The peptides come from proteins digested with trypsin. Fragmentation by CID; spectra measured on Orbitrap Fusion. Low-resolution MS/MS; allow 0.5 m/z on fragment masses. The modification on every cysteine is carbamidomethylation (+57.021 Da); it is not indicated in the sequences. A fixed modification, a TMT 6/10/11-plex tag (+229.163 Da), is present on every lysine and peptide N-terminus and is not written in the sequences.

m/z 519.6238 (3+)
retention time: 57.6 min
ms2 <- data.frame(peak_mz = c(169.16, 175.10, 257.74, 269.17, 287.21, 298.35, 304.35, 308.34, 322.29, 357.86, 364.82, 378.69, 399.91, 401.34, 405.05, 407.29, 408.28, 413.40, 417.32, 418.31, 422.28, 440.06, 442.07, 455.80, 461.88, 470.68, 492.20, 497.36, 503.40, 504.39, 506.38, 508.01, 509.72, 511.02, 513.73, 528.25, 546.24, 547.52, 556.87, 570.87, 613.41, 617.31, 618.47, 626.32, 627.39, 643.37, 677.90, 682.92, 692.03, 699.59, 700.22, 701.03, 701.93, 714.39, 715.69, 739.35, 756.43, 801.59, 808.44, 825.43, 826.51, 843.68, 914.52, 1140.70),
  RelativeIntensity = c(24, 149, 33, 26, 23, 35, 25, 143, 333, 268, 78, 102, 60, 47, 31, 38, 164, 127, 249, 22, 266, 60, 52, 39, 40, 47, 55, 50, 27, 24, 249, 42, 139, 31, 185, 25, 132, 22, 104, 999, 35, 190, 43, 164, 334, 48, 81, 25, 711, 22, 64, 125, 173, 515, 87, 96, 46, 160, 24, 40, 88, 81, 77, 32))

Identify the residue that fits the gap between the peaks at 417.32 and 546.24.
Between the peaks lies a gap of 128.92, matching glutamate (E), for which the residue mass is 129.04.

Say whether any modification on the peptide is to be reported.
None to report.

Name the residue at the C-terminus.
Arginine, symbol R.

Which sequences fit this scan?
RAGELSPAEIER, probability 99%

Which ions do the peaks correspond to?
570.87 b9++, 692.03 b11++, 714.39 y6+, 627.39 b10++, 322.29 b4++, 357.86 y6++, 422.28 b6++, 506.38 b8++, 417.32 y3+, 617.31 y5+, 626.32 b4-NH3+, 175.10 y1+, 546.24 y4+, 413.40 b6-H2O++, 378.69 b5++, 739.35 b5-NH3+, 826.51 b6-NH3+, 914.52 y8+, 643.37 b4+, 470.68 b7++, 401.34 y7++, 756.43 b5+, 257.74 b3++, 1140.70 b9+, 682.92 b11-H2O++, 528.25 y4-H2O+, 287.21 y2-NH3+, 418.31 y3+ M+1

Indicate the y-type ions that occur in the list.
y1, y3, y4, y5, y6, y7 and y8.